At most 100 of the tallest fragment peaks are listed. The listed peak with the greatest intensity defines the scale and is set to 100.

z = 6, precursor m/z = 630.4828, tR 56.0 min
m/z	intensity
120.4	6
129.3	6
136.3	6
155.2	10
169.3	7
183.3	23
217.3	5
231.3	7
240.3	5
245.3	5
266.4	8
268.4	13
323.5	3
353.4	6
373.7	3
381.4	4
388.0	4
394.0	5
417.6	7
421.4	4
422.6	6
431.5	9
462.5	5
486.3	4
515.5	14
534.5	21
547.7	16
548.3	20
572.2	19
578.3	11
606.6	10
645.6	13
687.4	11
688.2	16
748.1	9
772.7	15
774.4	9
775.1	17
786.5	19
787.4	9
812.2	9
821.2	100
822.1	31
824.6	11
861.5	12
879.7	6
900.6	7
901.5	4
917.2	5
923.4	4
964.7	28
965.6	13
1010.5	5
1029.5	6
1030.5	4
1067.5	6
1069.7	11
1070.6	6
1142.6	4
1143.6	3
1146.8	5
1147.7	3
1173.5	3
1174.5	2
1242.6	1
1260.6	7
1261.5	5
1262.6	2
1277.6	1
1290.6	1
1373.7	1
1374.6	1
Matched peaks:
578.3 y6
786.5 y8
923.4 y9
1010.5 y10
1173.5 y11
1260.6 y12
1373.7 y13
687.4 y13++
772.7 y15++
821.2 y16++
879.7 y25+++
266.4 b2
774.4 b6
861.5 b7
431.5 b7++
1029.5 b9
515.5 b9++
1142.6 b10
572.2 b10++
645.6 b11++
900.6 b16++
964.7 b17++
1069.7 b19++
1146.8 b21++
824.6 y24-H2O+++
136.3 Imm-Y
787.4 y8 iso1
1030.5 b9 iso1
1143.6 b10 iso1
1174.5 y11 iso1
1261.5 y12 iso1
1374.6 y13 iso1
Leading candidate: KHPFYTSPALFMANHGQPIPGLISYSHHATGSADK
Est. probability: 99%
Elemental formula: C172H253N47O48S
Calculated mass: 3776.8522 Da
Matched intensity: 53%
Bonds covered: 18 of 34
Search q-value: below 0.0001
Taxon: Mus musculus
Order not fixed by the main ion series: K1-H2, P3-T6, P8-A9, M12-G16, P18-I19, H28-A29, T30-K35

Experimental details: Sample origin: Mus musculus. Conditions of this sample: strain: Swiss; material: brain synaptic membrane fraction; time: postnatal day 15. Proteins were cut into peptides with trypsin. Instrument: Orbitrap Fusion, HCD. Fragment masses are of low resolution, good to about 0.5 m/z.